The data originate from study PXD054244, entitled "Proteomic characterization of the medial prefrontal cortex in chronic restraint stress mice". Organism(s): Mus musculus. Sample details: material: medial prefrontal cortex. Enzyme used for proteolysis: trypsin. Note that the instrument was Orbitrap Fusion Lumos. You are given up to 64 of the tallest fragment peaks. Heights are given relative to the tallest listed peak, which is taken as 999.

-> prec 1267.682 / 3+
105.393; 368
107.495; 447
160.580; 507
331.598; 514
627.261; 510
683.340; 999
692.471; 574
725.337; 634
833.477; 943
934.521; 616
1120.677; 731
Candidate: (tmtpro)-EQGTLTGMNETSATLIAAPQNFTPSMILQK(tmtpro)
Match confidence: 60%
Also possible: none close
Precursor neutral mass: 3800.024 Da
Peak labels:
m/z 692.471: y_3 +LQK(tmtpro)
m/z 1120.677: y_7
m/z 833.477: b_5
m/z 934.521: b_6 +T